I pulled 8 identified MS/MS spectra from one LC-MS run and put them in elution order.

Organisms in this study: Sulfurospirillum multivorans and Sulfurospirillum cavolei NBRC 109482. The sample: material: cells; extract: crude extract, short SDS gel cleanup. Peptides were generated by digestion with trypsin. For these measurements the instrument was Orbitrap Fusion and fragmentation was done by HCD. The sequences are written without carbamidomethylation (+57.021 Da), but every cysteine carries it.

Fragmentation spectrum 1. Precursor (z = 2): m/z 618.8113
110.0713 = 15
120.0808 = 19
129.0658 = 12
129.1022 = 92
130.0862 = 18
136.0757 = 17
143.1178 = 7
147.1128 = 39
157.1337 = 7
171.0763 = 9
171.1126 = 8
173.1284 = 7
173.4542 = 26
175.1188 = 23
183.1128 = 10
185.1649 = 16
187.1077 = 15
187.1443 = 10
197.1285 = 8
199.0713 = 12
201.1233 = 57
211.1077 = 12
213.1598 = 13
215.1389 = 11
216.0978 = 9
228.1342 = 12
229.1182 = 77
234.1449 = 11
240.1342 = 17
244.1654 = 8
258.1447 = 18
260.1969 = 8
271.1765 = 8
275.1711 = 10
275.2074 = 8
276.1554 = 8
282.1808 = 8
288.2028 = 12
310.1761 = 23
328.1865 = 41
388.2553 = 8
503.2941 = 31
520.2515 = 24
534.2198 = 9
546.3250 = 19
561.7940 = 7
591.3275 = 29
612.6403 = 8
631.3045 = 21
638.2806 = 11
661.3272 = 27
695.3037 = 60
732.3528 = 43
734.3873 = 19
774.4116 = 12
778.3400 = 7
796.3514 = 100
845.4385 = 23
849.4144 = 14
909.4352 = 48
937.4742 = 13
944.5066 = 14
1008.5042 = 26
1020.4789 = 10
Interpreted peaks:
- 147.1128: y1 +K
- 276.1554: y2 +E
- 638.2806: y6
- 695.3037: y7 +G
- 796.3514: y8 +T
- 909.4352: y9 +I
- 1008.5042: y10 +V
- 229.1182: b2 +EV
- 328.1865: b3 +V
- 129.1022: y1-18
- 130.0862: y1-17
- 258.1447: y2-18
- 631.3045: y7-64
- 732.3528: y8-64
- 778.3400: y8-18
- 845.4385: y9-64
- 944.5066: y10-64
- 211.1077: b2-18
- 310.1761: b3-18
- 201.1233: a2
- 185.1649: int(VI-28)
- 187.1443: int(IT-28)
- 197.1285: int(IT-18)
- 213.1598: int(VI)
- 215.1389: int(IT)
- 216.0978: int(TGG)
Peptide: EVVITGGGTM[+15.9949]EK, near certain
Modifications: oxidation on M10
Precursor error: +1.0 ppm
Bonds covered: 7 of 11
From protein: Coenzyme A biosynthesis bifunctional protein CoaBC (coaBC, A0AA86AN41)
Likely co-fragmented peptide: VAGAYLGGDEKR (2+, m/z 618.32): b2 171.1126, y1 175.1188, b3 228.1342, y6 661.3272, y7 774.4116, y8 937.4742

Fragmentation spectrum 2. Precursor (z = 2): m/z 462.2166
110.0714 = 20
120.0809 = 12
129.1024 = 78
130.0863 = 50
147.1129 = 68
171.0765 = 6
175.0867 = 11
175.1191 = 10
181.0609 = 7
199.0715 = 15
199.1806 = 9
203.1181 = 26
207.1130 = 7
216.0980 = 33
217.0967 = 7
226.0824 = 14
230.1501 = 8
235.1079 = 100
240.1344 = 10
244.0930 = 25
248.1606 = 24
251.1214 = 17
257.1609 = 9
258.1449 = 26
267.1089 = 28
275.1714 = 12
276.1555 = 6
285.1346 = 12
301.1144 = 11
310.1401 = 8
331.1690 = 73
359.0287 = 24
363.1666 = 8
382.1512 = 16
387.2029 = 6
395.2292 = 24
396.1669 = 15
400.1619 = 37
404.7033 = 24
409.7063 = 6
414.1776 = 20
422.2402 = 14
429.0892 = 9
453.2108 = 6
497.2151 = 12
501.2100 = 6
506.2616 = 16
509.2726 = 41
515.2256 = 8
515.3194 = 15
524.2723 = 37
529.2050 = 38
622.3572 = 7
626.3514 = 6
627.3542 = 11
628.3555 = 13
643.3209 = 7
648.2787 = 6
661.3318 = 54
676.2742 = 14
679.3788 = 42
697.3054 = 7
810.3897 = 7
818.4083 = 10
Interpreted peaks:
- 147.1129: y1 +K
- 248.1606: y2 +T
- 395.2292: y3 +F
- 524.2723: y4 +E
- 661.3318: y5 +H
- 331.1690: y5^2+
- 404.7033: y6^2+ +F
- 400.1619: b3 +DFH
- 529.2050: b4 +E
- 676.2742: b5 +F
- 129.1024: y1-18
- 130.0863: y1-17
- 230.1501: y2-18
- 506.2616: y4-18
- 643.3209: y5-18
- 382.1512: b3-18
- 235.1079: a2
- 501.2100: a4
- 648.2787: a5
- 453.2108: prec-18^2+
- 267.1089: int(HE)
- 285.1346: int(FH)
- 396.1669: int(FHE-18)
- 414.1776: int(FHE)
- 515.2256: int(HEFT)
- 110.0714: immonium H
- 120.0809: immonium F
Peptide: DFHEFTK, near certain
Modifications: none
Precursor error: +0.2 ppm
Bonds covered: 6 of 6
From protein: Glutamate synthase [NADPH] large chain (gltB, A0AA86DZ09)

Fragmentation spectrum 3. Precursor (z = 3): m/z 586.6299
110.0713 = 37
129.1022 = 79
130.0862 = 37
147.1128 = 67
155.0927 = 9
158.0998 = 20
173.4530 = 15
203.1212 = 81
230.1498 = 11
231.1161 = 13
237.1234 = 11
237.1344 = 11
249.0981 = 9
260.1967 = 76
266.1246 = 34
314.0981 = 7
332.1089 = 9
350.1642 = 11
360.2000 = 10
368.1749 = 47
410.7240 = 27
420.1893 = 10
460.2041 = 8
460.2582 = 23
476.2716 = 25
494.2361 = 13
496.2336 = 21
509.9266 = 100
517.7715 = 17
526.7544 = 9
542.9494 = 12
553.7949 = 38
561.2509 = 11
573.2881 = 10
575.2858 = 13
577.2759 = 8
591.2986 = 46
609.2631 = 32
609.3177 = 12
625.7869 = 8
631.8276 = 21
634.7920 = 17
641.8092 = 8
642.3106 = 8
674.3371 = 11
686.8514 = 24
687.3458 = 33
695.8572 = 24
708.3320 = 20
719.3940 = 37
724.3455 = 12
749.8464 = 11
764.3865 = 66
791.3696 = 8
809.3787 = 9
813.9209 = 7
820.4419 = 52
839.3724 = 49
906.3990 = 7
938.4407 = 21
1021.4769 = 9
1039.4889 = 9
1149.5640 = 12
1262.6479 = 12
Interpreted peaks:
- 147.1128: y1 +K
- 260.1967: y2 +I
- 476.2716: y4 +SE
- 591.2986: y5 +D
- 719.3940: y6 +K
- 360.2000: y6^2+
- 820.4419: y7 +T
- 410.7240: y7^2+
- 460.2582: y8^2+ +V
- 517.7715: y9^2+ +D
- 1149.5640: y10 +D
- 575.2858: y10^2+
- 1262.6479: y11 +L
- 631.8276: y11^2+
- 695.8572: y12^2+ +Q
- 764.3865: y13^2+ +H
- 509.9266: y13^3+
- 813.9209: y14^2+ +V
- 542.9494: y14^3+
- 231.1161: b2 +MV
- 368.1749: b3 +H
- 496.2336: b4 +Q
- 609.3177: b5 +L
- 724.3455: b6 +D
- 839.3724: b7 +D
- 420.1893: b7^2+
- 938.4407: b8 +V
- 1039.4889: b9 +T
- 641.8092: b11^2+ +KD
- 749.8464: b13^2+ +SE
- 129.1022: y1-18
- 130.0862: y1-17
- 573.2881: y5-18
- 686.8514: y12-18^2+
- 687.3458: y12-17^2+
- 350.1642: b3-18
- 1021.4769: b9-18
- 203.1212: a2
- 230.1498: int(TK)
- 237.1344: int(VH)
- 266.1246: int(HQ)
- 314.0981: int(DSE-18)
- 332.1089: int(DSE)
- 460.2041: int(KDSE)
- 494.2361: int(HQLD)
- 110.0713: immonium H
- 642.3106: b11^2+ isotope
Peptide: MVHQLDDVTKDSEIK, near certain
Modifications: none
Precursor error: +0.8 ppm
Bonds covered: 13 of 14
From protein: Chemotaxis protein (SMUL_2300, A0AA86DYQ9)

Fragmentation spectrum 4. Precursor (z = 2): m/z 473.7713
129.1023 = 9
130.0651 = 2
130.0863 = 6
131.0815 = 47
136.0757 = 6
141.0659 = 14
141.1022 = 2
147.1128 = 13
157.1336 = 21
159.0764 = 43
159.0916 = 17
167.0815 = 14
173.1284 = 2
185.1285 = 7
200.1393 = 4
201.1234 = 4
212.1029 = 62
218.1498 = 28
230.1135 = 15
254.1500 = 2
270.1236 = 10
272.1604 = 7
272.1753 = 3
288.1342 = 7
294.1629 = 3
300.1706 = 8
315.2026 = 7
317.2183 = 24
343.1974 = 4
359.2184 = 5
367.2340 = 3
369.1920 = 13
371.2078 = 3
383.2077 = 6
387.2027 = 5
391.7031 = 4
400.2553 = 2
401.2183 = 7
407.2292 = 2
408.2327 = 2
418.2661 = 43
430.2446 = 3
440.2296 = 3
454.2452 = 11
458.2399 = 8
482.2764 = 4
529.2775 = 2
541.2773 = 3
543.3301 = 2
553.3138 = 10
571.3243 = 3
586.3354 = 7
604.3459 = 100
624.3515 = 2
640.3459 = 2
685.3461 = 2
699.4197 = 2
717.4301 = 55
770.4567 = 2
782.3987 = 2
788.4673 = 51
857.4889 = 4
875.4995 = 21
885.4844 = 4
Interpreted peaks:
- 147.1128: y1 +K
- 218.1498: y2 +A
- 317.2183: y3 +V
- 418.2661: y4 +T
- 604.3459: y5 +W
- 717.4301: y6 +L
- 359.2184: y6^2+
- 788.4673: y7 +A
- 875.4995: y8 +S
- 159.0764: b2 +AS
- 230.1135: b3 +A
- 343.1974: b4 +L
- 529.2775: b5 +W
- 129.1023: y1-18
- 130.0863: y1-17
- 200.1393: y2-18
- 201.1234: y2-17
- 400.2553: y4-18
- 586.3354: y5-18
- 294.1629: y5-17^2+
- 699.4197: y6-18
- 770.4567: y7-18
- 857.4889: y8-18
- 141.0659: b2-18
- 212.1029: b3-18
- 131.0815: a2
- 315.2026: a4
- 157.1336: int(AL-28)
- 185.1285: int(AL)
- 254.1500: int(SAL-18)
- 270.1236: int(WT-18)
- 272.1604: int(SAL)
- 272.1753: int(LW-28)
- 288.1342: int(WT)
- 300.1706: int(LW)
- 369.1920: int(WTV-18)
- 371.2078: int(ALW)
- 383.2077: int(LWT-18)
- 387.2027: int(WTV)
- 401.2183: int(LWT)
- 458.2399: int(SALW)
- 159.0916: immonium W
Peptide: ASALWTVAK, near certain
Modifications: none
Precursor error: -0.3 ppm
Bonds covered: 8 of 8
From protein: Chaperone protein HtpG (htpG, A0AA86AMI3)

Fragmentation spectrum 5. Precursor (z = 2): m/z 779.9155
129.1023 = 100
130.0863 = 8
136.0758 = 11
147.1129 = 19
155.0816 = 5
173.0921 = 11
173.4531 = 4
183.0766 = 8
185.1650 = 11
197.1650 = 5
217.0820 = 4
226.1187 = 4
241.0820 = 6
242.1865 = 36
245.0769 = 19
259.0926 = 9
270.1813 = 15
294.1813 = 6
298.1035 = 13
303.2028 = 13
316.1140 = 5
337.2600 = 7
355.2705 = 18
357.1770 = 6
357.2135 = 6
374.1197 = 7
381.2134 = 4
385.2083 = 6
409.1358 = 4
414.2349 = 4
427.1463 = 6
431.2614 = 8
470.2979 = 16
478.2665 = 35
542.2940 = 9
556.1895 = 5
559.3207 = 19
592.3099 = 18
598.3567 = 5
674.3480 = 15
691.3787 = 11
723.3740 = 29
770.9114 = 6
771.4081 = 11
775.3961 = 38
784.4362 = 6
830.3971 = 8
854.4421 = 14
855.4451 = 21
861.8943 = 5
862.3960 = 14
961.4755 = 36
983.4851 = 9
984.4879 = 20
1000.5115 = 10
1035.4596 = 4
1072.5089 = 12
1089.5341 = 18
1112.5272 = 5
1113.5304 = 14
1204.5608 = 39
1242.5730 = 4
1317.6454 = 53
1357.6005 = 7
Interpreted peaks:
- 147.1129: y1 +K
- 303.2028: y3 +GV
- 431.2614: y4 +Q
- 559.3207: y5 +Q
- 674.3480: y6 +D
- 775.3961: y7 +T
- 961.4755: y8 +W
- 1089.5341: y9 +Q
- 1204.5608: y10 +D
- 1317.6454: y11 +L
- 723.3740: y12^2+ +K
- 242.1865: b2 +LK
- 355.2705: b3 +L
- 470.2979: b4 +D
- 598.3567: b5 +Q
- 784.4362: b6 +W
- 1000.5115: b8 +TD
- 129.1023: y1-18
- 130.0863: y1-17
- 414.2349: y4-17
- 542.2940: y5-17
- 1072.5089: y9-17
- 337.2600: b3-18
- 983.4851: b8-17
- 770.9114: prec-18^2+
- 771.4081: prec-17^2+
- 217.0820: int(TD)
- 357.1770: int(LDQ)
- 357.2135: int(KLD)
Peptide: LKLDQWTDQQGVK, near certain
Modifications: none
Precursor error: +0.9 ppm
Bonds covered: 11 of 12
From protein: Single-stranded DNA-binding protein (SMUL_1098, A0AA86ALD3)
Likely co-fragmented peptide: EADEEEYVNPSFK (2+, m/z 778.84): y2 294.1813, b3 316.1140, y3 381.2134, y4 478.2665, y5 592.3099, y6 691.3787, y7 854.4421, y9 1112.5272

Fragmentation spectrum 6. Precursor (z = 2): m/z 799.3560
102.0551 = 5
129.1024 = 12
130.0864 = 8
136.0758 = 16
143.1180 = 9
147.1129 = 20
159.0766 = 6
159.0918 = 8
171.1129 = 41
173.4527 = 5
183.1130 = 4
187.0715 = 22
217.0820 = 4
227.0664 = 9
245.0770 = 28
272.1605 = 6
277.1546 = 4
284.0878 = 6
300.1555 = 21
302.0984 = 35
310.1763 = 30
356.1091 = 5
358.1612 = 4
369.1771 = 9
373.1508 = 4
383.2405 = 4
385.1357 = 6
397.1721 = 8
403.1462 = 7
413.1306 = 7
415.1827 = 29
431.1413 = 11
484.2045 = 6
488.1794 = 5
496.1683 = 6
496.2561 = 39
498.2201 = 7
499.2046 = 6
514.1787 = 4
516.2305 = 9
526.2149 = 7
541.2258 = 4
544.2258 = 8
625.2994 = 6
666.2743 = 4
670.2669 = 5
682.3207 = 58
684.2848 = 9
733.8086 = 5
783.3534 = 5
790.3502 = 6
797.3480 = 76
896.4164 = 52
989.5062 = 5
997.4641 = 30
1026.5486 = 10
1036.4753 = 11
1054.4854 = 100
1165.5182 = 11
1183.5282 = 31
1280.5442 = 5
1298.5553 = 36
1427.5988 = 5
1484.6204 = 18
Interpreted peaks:
- 147.1129: y1 +K
- 310.1763: y2 +Y
- 496.2561: y3 +W
- 625.2994: y4 +E
- 682.3207: y5 +G
- 797.3480: y6 +D
- 896.4164: y7 +V
- 997.4641: y8 +T
- 1054.4854: y9 +G
- 1183.5282: y10 +E
- 1298.5553: y11 +D
- 1427.5988: y12 +E
- 1484.6204: y13 +G
- 171.1129: b2 +LG
- 300.1555: b3 +E
- 415.1827: b4 +D
- 544.2258: b5 +E
- 129.1024: y1-18
- 130.0864: y1-17
- 1036.4753: y9-18
- 1165.5182: y10-18
- 1280.5442: y11-18
- 733.8086: y13-18^2+
- 397.1721: b4-18
- 526.2149: b5-18
- 684.2848: b7-18
- 783.3534: b8-18
- 143.1180: a2
- 272.1605: a3
- 516.2305: a5
- 790.3502: prec-18^2+
- 159.0766: int(GT)
- 187.0715: int(GE)
- 217.0820: int(ED-28)
- 227.0664: int(ED-18)
- 245.0770: int(ED)
- 284.0878: int(GED-18)
- 302.0984: int(GED)
- 373.1508: int(GEW)
- 403.1462: int(DEGT)
- 431.1413: int(GEDE)
- 488.1794: int(DGEW)
- 102.0551: immonium E
- 136.0758: immonium Y
- 159.0918: immonium W
Peptide: LGEDEGTVDGEWYK, near certain
Modifications: none
Precursor error: +1.9 ppm
Bonds covered: 13 of 13

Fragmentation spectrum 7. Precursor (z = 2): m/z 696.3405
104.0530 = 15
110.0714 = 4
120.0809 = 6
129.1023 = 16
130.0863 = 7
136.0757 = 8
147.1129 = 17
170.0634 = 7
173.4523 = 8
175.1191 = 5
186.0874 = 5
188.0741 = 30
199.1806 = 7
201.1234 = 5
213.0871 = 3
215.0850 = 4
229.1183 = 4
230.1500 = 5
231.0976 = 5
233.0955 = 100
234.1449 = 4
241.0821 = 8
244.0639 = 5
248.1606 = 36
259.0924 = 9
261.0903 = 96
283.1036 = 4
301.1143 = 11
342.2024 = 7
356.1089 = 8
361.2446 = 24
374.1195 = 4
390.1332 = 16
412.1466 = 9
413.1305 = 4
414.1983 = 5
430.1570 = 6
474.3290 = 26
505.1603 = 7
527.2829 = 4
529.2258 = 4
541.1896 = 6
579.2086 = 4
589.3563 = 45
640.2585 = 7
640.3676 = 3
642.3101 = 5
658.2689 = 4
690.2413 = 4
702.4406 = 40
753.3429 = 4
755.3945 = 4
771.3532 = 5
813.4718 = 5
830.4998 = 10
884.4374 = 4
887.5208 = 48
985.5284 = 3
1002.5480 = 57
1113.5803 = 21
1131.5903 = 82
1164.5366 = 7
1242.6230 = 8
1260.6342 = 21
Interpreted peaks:
- 147.1129: y1 +K
- 248.1606: y2 +T
- 361.2446: y3 +L
- 474.3290: y4 +L
- 589.3563: y5 +D
- 702.4406: y6 +I
- 830.4998: y7 +Q
- 887.5208: y8 +G
- 1002.5480: y9 +D
- 1131.5903: y10 +E
- 1260.6342: y11 +E
- 261.0903: b2 +ME
- 390.1332: b3 +E
- 505.1603: b4 +D
- 690.2413: b6 +GQ
- 129.1023: y1-18
- 130.0863: y1-17
- 230.1500: y2-18
- 813.4718: y7-17
- 985.5284: y9-17
- 1113.5803: y10-18
- 1242.6230: y11-18
- 233.0955: a2
- 186.0874: int(GQ)
- 201.1234: int(ID-28)
- 229.1183: int(ID)
- 231.0976: int(EE-28)
- 241.0821: int(EE-18)
- 259.0924: int(EE)
- 301.1143: int(DGQ)
- 342.2024: int(IDL)
- 356.1089: int(EED-18)
- 374.1195: int(EED)
- 414.1983: int(DGQI)
- 430.1570: int(EDGQ)
- 104.0530: immonium M
Peptide: MEEDGQIDLLTK, near certain
Modifications: none
Precursor error: +1.0 ppm
Bonds covered: 11 of 11
From protein: Small ribosomal subunit protein uS2 (rpsB, A0AA86AL40)

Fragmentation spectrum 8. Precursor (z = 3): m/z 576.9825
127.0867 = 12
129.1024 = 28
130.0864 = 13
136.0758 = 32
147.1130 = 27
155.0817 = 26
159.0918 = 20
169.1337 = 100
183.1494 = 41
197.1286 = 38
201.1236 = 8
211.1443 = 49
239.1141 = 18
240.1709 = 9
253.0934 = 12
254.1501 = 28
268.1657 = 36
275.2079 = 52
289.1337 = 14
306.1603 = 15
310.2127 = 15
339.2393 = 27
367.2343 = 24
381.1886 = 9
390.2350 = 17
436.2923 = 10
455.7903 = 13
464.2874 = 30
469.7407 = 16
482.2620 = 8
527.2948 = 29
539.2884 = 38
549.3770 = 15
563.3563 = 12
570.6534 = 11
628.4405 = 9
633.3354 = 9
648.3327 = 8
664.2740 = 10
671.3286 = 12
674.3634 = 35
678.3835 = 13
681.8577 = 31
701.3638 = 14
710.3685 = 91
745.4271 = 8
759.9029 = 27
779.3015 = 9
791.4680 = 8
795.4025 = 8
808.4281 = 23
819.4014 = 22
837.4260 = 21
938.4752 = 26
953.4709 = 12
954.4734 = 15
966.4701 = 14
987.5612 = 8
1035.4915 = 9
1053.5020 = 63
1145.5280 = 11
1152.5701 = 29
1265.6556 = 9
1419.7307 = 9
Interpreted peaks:
- 147.1130: y1 +K
- 275.2079: y2 +K
- 390.2350: y3 +D
- 527.2948: y4 +H
- 674.3634: y5 +F
- 837.4260: y6 +Y
- 938.4752: y7 +T
- 469.7407: y7^2+
- 1053.5020: y8 +D
- 1152.5701: y9 +V
- 1265.6556: y10 +L
- 633.3354: y10^2+
- 681.8577: y11^2+ +P
- 1419.7307: y12 +G
- 710.3685: y12^2+
- 759.9029: y13^2+ +V
- 808.4281: y14^2+ +P
- 539.2884: y14^3+
- 211.1443: b2 +IP
- 310.2127: b3 +V
- 367.2343: b4 +G
- 464.2874: b5 +P
- 791.4680: b8 +LVD
- 129.1024: y1-18
- 130.0864: y1-17
- 1035.4915: y8-18
- 701.3638: y12-18^2+
- 183.1494: a2
- 339.2393: a4
- 436.2923: a5
- 127.0867: int(GP-28)
- 155.0817: int(GP)
- 169.1337: int(PV-28)
- 197.1286: int(PV)
- 253.0934: int(HD)
- 254.1501: int(PVG)
- 268.1657: int(GPL)
- 381.1886: int(HDK)
- 563.3563: int(PVGPLV)
- 136.0758: immonium Y
Peptide: IPVGPLVDTYFHDKK, near certain
Modifications: none
Precursor error: +0.6 ppm
Bonds covered: 14 of 14
From protein: NH(3)-dependent NAD(+) synthetase (nadE, A0AA86AMJ9)